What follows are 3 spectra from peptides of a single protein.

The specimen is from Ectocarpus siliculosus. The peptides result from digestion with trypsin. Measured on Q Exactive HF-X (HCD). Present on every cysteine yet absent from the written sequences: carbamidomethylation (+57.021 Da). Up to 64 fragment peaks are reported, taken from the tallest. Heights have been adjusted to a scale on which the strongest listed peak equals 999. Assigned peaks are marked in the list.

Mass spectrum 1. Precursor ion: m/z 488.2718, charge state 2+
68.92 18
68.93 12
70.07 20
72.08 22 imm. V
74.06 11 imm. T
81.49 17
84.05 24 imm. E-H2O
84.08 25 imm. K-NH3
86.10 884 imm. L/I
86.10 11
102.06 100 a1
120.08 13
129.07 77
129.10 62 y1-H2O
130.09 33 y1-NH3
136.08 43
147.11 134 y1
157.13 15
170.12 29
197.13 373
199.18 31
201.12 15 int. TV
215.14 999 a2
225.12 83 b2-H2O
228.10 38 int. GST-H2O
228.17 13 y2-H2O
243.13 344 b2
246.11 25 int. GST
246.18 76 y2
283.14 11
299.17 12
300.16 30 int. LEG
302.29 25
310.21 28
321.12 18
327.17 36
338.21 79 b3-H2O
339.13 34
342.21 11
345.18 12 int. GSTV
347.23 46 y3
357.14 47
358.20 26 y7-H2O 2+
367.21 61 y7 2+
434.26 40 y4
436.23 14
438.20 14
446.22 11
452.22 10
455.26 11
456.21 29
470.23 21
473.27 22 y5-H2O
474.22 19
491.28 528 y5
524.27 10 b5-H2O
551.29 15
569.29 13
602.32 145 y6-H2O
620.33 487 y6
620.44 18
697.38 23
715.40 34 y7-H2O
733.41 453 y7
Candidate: EILEGSTVK (almost certain, 99%)

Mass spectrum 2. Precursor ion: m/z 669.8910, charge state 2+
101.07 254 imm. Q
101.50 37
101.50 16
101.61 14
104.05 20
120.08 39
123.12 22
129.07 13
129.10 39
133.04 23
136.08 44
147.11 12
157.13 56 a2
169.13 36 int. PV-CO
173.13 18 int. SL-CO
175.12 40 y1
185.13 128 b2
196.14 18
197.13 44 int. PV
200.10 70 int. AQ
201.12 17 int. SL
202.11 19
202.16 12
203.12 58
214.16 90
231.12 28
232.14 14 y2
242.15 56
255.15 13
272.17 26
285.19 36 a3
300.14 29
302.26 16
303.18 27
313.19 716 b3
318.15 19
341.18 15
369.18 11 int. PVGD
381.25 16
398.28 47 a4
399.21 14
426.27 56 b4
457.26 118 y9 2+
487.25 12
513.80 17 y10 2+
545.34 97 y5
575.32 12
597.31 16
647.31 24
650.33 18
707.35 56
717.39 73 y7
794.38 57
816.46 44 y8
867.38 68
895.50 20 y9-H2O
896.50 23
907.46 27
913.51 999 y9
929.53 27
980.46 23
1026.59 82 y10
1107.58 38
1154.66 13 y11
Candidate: IAQIPVGDSLLGR (almost certain, 99%)
Another precursor seems to contribute: LAGLFKPAMVICGGSAYPR, 3+, precursor 670.02. Ions: b3 242.15, y2 272.17, y6 650.33, y7 707.35, y8 867.38, b9 929.53, y9 980.46

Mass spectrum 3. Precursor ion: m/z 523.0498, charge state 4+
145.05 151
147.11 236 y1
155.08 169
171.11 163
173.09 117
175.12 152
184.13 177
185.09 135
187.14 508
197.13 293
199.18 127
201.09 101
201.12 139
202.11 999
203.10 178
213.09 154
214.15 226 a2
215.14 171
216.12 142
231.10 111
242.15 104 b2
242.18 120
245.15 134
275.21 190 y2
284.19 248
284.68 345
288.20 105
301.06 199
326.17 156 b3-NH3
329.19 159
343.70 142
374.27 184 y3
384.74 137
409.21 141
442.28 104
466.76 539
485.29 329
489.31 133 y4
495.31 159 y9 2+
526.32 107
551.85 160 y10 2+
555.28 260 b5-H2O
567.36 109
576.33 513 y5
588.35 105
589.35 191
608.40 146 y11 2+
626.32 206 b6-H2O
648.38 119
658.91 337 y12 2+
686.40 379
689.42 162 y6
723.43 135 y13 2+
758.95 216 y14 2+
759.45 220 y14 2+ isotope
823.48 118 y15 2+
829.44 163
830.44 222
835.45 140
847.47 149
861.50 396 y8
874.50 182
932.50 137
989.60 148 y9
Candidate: QLTTEAETILKTAISDVKK (almost certain, 99%)

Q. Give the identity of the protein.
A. ATP synthase subunit alpha, chloroplastic (atpA, D1J797).

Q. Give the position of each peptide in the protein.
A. EILEGSTVK (80-88), IAQIPVGDSLLGR (93-105), QLTTEAETILKTAISDVKK (479-497).

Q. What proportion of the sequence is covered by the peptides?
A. Residues covered: 41; residues in the protein: 501; coverage: 8%.